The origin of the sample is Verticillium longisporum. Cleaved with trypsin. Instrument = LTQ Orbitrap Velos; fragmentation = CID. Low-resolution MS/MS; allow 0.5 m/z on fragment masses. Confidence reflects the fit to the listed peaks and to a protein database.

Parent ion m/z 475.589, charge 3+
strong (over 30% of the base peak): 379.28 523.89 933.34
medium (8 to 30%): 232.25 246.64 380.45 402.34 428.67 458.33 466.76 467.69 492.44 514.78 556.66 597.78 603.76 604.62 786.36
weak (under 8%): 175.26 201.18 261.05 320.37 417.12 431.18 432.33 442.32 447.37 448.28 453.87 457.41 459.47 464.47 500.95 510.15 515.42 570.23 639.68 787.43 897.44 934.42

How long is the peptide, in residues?
The peptide is 13 residues long.

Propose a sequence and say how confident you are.
SLIQGATDFIFGR [very high, 99%]

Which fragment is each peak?
y1 175.26, b2 201.18, y2 232.25, y4^2 246.64, y5^2 320.37, y3 379.28, y3 isotope 380.45, y7^2 428.67, b4 442.32, b9-H2O^2 458.33, y4 or y9^2 492.44, b10-H2O^2 514.78, b10^2 523.89, y10^2 556.66, b6 570.23, b11^2 597.78, b8 786.36, b8 isotope 787.43, b9 933.34, b9 isotope 934.42

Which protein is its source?
Pectinesterase (BN1708_004094, A0A0G4LVD8), residues 174 to 186; number of other genes with the same peptide: 3.